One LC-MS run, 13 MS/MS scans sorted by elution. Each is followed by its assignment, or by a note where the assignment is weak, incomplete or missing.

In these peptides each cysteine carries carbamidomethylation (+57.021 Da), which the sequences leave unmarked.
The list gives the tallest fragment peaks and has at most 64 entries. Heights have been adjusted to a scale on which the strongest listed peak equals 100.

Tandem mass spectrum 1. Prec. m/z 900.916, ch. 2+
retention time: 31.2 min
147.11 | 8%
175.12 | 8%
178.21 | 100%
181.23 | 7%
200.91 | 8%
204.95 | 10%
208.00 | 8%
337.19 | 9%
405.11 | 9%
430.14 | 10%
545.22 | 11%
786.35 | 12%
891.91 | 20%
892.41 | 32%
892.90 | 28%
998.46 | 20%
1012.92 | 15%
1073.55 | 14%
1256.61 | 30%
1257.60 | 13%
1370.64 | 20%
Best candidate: NCRNPELNPCSVNAR
Match probability: 90%
Fragment ions:
892.41,parent-NH3++
1256.61,y11+
1370.64,y12+
891.91,parent-H2O++
998.46,b8+
786.35,y7-NH3+
545.22,b4+
175.12,y1+

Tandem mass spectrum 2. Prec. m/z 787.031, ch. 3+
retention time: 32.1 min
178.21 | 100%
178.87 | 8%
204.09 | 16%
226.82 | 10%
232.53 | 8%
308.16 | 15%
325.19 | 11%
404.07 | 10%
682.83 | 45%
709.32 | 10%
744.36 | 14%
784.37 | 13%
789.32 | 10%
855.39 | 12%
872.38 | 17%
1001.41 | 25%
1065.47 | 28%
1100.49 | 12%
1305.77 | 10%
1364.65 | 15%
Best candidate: TKEEYRHSEVVEYYCNPR
Match probability: 90%
Fragment ions:
1065.47,y16++
1001.41,y7+
872.38,y6+
744.36,b12++
1100.49,y8+
709.32,y5+

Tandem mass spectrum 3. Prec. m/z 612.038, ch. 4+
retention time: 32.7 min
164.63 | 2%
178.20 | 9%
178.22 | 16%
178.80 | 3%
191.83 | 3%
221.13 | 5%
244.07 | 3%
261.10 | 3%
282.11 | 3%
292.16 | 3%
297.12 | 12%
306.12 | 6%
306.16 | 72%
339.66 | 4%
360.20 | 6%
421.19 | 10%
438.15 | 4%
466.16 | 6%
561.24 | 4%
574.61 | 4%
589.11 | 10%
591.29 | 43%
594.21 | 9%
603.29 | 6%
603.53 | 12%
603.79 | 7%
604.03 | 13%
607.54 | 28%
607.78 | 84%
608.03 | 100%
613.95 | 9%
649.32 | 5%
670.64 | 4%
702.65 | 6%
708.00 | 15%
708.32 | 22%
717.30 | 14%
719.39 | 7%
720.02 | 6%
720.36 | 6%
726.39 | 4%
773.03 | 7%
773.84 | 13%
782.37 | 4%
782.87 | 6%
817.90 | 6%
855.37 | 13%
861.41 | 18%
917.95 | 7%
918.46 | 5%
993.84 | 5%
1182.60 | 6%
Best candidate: QCGHQISACHRDIYKGIDMR
Match probability: 90%
Fragment ions:
608.03,parent-NH3++++ M+1
607.78,parent-NH3++++
306.16,y2+
591.29,y5+
607.54,parent-H2O++++
861.41,y14++
717.30,b12-NH3++
855.37,b14-NH3++
773.84,b13-NH3++
297.12,b5-H2O++
421.19,y3+
594.21,b5-NH3+
719.39,y6+
773.03,y19+++
917.95,y15++
466.16,b4-NH3+
306.12,b5++
360.20,y6++
817.90,y13++
574.61,y14+++
292.16,internal YK
261.10,a2+

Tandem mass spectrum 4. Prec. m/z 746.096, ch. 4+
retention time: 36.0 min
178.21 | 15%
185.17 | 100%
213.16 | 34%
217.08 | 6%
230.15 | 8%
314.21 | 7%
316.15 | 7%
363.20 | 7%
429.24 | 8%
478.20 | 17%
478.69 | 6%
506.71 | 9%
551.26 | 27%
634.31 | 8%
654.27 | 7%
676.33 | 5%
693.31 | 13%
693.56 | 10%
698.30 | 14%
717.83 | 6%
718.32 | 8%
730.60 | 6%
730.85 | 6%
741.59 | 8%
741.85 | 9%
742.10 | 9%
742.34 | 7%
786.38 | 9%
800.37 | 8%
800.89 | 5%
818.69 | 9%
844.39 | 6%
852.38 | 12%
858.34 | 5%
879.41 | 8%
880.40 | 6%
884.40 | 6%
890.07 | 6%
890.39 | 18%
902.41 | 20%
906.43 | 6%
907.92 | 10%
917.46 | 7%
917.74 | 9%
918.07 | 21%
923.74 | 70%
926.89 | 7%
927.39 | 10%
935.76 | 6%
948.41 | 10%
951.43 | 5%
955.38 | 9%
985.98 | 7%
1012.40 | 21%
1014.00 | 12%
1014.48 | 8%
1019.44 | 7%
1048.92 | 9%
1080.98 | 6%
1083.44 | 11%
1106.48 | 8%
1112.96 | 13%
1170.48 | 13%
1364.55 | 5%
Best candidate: LVTDVTKKEDSCQLGHSAGPCM(ox)GMTSR
Match probability: 95%
Other possibilities: LVTDVTKKEDSCQLGHSAGPCMGM(ox)TSR, probability 5%
Fragment ions, taking the likeliest candidate:
185.17,a2+
923.74,y25+++
213.16,b2+
551.26,y5+
1012.40,y9+
478.20,y8++
698.30,y6+
1112.96,y20++
1170.48,y11+
1014.00,b19++
1083.44,y10+
927.39,y17++ M+1
948.41,y9-CH4SO+
742.10,parent-NH3++++ M+1
741.85,parent-NH3++++
818.69,y22+++
955.38,y8+
1048.92,y19++
506.71,y9++
741.59,parent-H2O++++
1106.48,y11-CH4SO+
230.15,internal TK
429.24,b4+
363.20,y3+
742.34,parent-NH3++++ M+2
926.89,y17++
314.21,b3+
1019.44,y10-CH4SO+
654.27,y12++
316.15,internal VTD
217.08,internal TD
890.07,y24+++
717.83,y26++++
800.89,b14-NH3++
1364.55,y13+
858.34,y7+
676.33,b19+++

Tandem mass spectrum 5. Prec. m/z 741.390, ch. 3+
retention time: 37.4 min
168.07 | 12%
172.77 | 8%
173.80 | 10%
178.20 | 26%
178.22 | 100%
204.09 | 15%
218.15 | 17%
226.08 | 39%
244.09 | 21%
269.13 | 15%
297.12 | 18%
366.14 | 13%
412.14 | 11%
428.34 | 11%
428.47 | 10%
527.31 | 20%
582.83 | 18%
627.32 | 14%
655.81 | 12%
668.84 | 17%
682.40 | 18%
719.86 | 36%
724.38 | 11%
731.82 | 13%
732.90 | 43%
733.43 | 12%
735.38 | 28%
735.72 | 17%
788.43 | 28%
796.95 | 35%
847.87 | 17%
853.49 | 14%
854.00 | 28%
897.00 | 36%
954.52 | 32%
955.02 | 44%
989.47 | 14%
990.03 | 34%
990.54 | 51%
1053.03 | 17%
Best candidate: ENADSLQTSLRPHADQLKAK
Match probability: 90%
Fragment ions:
990.54,y9-NH3+
955.02,y17++ M+1
226.08,b2-H2O+
897.00,y16++
796.95,y14++
990.03,y18++
954.52,y17++
854.00,y15++ M+1
788.43,y14-NH3++
735.38,parent-H2O+++
244.09,b2+
682.40,y12++
297.12,b3-H2O+
735.72,parent-NH3+++
218.15,y2+
853.49,y15++
412.14,b4-H2O+

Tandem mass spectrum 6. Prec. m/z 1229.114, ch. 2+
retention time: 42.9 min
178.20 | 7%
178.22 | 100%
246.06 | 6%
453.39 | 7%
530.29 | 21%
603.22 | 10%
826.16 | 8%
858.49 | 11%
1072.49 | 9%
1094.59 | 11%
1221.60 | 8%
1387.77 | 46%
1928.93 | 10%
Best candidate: AAGNECPELQPPVHGKIEPSQAK
Match probability: 60%
Fragment ions:
1387.77,y13+
530.29,y5+
1094.59,y10+
603.22,b6+

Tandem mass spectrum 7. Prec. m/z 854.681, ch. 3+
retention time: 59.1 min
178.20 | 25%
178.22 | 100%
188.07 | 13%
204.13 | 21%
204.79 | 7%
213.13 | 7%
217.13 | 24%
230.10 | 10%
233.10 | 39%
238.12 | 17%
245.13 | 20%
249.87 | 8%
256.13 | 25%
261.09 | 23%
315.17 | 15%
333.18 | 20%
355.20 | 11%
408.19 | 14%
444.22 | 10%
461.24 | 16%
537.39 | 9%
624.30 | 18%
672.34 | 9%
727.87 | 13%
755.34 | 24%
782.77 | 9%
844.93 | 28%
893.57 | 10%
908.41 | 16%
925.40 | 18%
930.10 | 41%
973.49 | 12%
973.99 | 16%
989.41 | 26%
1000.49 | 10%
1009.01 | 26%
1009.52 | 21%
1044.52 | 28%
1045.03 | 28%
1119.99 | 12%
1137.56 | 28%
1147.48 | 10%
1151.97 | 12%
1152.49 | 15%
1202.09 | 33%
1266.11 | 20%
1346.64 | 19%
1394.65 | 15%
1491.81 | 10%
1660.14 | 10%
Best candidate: MEPFYKADGESCSASM(ox)MYQEGK
Match probability: 85%
Fragment ions:
233.10,a2+
989.41,y8+
755.34,y6+
261.09,b2+
204.13,y2+
333.18,y3+
624.30,y5+
461.24,y4+
315.17,y3-H2O+
408.19,internal PFY
1147.48,y10+

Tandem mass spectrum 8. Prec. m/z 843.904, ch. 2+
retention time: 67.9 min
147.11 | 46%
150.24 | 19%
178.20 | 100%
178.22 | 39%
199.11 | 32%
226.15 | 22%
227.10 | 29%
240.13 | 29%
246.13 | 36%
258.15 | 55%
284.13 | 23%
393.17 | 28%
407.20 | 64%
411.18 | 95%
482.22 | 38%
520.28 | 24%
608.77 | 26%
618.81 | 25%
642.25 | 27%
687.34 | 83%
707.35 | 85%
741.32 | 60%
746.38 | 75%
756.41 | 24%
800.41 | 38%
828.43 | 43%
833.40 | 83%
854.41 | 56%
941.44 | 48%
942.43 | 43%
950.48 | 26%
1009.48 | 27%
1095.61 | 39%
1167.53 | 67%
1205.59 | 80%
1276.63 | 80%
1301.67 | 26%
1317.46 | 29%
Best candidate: CLHACVISPEIMEK
Match probability: 99%
Fragment ions:
411.18,b3+
707.35,y12++
833.40,y7+
1205.59,y10+
1276.63,y11+
746.38,y6+
1167.53,b10+
407.20,y3+
741.32,b6+
854.41,b7+
258.15,y2-H2O+
941.44,b8+
147.11,y1+
482.22,b4+
246.13,a2+
199.11,internal PE-CO
227.10,internal PE
393.17,b3-H2O+
642.25,b5+
520.28,y4+

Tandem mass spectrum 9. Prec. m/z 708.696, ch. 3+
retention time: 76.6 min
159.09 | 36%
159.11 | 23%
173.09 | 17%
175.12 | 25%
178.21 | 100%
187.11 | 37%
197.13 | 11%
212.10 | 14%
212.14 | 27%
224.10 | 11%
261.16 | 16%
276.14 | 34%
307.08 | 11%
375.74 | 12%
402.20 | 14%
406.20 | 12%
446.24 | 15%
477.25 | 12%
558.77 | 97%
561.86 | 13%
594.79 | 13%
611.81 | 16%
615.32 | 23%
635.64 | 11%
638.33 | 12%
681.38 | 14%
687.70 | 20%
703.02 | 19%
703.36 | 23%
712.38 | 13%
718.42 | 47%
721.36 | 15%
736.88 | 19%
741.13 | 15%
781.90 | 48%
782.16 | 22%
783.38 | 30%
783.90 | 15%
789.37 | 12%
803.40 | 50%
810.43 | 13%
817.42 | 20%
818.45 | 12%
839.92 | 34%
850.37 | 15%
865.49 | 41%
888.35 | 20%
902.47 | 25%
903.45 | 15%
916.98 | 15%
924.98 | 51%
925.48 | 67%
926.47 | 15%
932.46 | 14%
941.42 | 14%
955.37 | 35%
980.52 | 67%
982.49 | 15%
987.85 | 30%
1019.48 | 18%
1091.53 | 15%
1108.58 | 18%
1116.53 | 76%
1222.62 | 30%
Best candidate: M(ox)KGLIDEVNQDFTSRINK
Match probability: 99%
Fragment ions:
980.52,y8+
925.48,y16++ M+1
924.98,y16++
803.40,b7+
718.42,y6+
865.49,y7+
839.92,y14++
276.14,b2+
783.38,y13++
1222.62,y10+
212.14,b2-CH4SO+
902.47,b8+
703.02,parent-NH3+++
1108.58,y9+
611.81,y10++
261.16,y2+
446.24,b4+
402.20,b7++
932.46,b16++
789.37,b14-NH3++

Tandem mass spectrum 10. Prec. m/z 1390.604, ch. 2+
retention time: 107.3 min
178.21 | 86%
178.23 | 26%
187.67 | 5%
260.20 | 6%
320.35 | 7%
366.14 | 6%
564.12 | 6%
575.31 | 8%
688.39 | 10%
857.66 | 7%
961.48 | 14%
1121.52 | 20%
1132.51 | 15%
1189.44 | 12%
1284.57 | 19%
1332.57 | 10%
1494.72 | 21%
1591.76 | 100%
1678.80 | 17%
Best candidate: FASNCCFTNSPPLYCGSEIDAELK
Match probability: 90%
Fragment ions:
1591.76,y14+
1494.72,y13+
1121.52,y10+
1284.57,y11+
1678.80,y15+
961.48,y9+
1189.44,b10+
688.39,y6+
575.31,y5+
260.20,y2+

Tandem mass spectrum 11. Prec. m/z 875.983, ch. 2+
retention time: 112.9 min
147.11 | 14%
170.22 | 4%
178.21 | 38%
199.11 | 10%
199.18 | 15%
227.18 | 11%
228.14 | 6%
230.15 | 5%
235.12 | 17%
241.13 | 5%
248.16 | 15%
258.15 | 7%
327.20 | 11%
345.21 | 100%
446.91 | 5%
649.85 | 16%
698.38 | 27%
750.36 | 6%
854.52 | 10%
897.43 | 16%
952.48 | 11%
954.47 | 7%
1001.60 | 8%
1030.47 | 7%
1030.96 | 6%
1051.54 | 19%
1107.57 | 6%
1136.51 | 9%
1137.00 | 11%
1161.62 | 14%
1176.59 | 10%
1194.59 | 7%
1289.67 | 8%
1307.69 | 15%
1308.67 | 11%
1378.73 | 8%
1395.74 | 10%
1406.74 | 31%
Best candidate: LLEPHCFPLSLVPTK
Match probability: 99%
Fragment ions:
345.21,y3+
1406.74,b12+
698.38,y12++
235.12,internal PH
897.43,b7+
649.85,y11++
199.18,a2+
248.16,y2+
1307.69,b11+
1161.62,y10+
147.11,y1+
327.20,y3-H2O+
227.18,b2+
854.52,y8+
1395.74,y12+
199.11,internal PT
1176.59,b10-H2O+
1289.67,b11-H2O+
1378.73,y12-NH3+
1001.60,y9+
1194.59,b10+
750.36,b6+
1107.57,b9+
230.15,y2-H2O+

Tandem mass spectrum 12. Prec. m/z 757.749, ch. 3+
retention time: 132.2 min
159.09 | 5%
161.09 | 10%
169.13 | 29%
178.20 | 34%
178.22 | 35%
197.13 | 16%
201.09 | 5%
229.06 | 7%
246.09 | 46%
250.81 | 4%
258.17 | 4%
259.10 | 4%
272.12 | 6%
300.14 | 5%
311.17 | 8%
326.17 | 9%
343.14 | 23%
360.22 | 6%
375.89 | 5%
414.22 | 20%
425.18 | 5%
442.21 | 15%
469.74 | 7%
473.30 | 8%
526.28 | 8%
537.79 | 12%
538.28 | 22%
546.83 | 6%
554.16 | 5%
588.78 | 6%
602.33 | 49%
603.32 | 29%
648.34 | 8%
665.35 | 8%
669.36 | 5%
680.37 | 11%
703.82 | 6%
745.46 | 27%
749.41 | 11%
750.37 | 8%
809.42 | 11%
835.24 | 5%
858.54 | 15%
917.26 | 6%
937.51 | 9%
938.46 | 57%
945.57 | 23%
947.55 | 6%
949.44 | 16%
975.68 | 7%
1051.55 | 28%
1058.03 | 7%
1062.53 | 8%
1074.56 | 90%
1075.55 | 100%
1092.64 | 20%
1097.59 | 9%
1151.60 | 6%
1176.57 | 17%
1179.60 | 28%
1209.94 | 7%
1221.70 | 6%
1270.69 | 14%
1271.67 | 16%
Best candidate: (pyro)-QIRGLEEELQFSLGSKINVK
Match probability: 99%
Fragment ions:
938.46,b8+
602.33,y11-NH3++
1051.55,b9+
1179.60,b10+
745.46,y7+
945.57,y9+
1092.64,y10+
197.13,a2+
858.54,y8+
680.37,b6+
809.42,b7+
937.51,y17-NH3++
526.28,b9++
473.30,y4+
469.74,b8++
360.22,y3+
546.83,y10++

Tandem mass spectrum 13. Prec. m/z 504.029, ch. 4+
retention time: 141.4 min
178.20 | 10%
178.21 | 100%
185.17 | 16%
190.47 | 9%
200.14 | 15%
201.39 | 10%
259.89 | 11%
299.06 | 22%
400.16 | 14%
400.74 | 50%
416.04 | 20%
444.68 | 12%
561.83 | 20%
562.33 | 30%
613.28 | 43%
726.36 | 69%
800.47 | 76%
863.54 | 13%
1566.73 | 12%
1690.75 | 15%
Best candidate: DFHVNLFQVLPWLKEK
Match probability: 90%
Fragment ions:
800.47,y6+
726.36,b6+
400.74,y6++
613.28,b5+
562.33,y9-NH3++
561.83,y9-H2O++
400.16,b3+

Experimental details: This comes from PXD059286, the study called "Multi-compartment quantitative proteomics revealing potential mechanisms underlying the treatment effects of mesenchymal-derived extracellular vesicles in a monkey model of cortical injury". The sample material stems from Macaca mulatta. Sample details: material: depleted plasma; health: cortical injury of primary motor cortex; time: 14 days after injury (before second infusion). The proteins underwent trypsin digestion. Note that the data were acquired on Orbitrap Fusion Lumos with HCD fragmentation.